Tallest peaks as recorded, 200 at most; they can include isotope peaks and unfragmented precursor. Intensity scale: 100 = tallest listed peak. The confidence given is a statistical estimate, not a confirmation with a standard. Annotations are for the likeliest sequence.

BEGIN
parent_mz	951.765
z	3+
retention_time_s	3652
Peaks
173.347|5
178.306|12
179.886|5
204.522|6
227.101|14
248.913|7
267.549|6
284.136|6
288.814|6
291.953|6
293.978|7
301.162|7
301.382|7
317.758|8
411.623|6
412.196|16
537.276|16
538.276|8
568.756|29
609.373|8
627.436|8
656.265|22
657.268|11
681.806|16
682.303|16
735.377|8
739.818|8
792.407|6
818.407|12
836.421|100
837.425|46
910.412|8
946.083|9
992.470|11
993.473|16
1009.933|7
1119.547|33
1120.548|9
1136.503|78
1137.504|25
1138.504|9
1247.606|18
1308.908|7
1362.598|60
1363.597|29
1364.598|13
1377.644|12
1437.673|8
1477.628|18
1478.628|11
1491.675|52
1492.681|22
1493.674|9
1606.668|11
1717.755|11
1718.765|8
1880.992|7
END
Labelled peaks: 910.41 [y7], 1136.50 [y9], 568.76 [y9²⁺], 1362.60 [y11], 681.81 [y11²⁺], 1477.63 [y12], 1606.67 [y13], 537.28 [b4], 735.38 [b6], 836.42 [b7], 1119.55 [b9], 1247.61 [b10], 1491.68 [b12], 1717.76 [b14], 818.41 [b7-H2O], 946.08 [parent-NH3³⁺], 227.10 [internal-PE], 284.14 [internal-PW], 412.20 [internal-PWQ], 656.27 [internal-PWQED], 538.28 [b4+i], 657.27 [internal-PWQED+i], 682.30 [y11²⁺+i], 837.43 [b7+i], 1120.55 [b9+i], 1137.50 [y9+i], 1138.50 [y9+2i], 1363.60 [y11+i], 1364.60 [y11+2i], 1478.63 [y12+i], 1492.68 [b12+i], 1493.67 [b12+2i], 1718.77 [b14+i]
Best match: [Carbamidomethyl]-RPPEPTTPWQEDPEPEDENLYEK
Conf.: outside chance, 25%
Runners-up: RPPE[Carbamidomethyl]PTTPWQEDPEPEDENLYEK (outside chance, 5%)

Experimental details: Sample species: Homo sapiens. Protease for the digest: trypsin. Note that the data were acquired on Orbitrap Fusion Lumos with HCD fragmentation.